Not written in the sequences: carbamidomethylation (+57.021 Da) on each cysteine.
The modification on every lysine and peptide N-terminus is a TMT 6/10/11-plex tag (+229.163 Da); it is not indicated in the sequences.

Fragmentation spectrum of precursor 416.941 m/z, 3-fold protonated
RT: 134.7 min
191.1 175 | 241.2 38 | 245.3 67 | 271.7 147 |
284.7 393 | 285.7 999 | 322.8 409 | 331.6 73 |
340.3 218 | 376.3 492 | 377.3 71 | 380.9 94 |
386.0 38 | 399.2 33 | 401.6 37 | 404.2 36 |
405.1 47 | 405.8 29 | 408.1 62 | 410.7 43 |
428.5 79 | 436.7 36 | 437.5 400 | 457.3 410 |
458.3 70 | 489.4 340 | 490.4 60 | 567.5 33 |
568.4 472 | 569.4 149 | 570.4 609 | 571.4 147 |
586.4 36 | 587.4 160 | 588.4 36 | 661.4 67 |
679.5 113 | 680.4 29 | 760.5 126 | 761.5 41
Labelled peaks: y2++ at 245.3 | y1+ at 376.3 | y1+ iso1 at 377.3 | b5++ at 380.9 | b6++ at 437.5 | y2+ at 489.4 | y2+ iso1 at 490.4 | y3-H2O+ at 570.4 | y3-H2O+ iso1 at 571.4 | b4+ at 661.4 | b5+ at 760.5 | b5+ iso1 at 761.5
Peptide: GNFLVLK
Match probability: 80%
Could also be: FARGVLK (prob. 10%)
Observed mass: 1247.801 Da

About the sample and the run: Organism of origin: Homo sapiens. Digested with trypsin. Run on Orbitrap Fusion, fragmented with CID. Expect fragment mass errors of up to 0.5 m/z.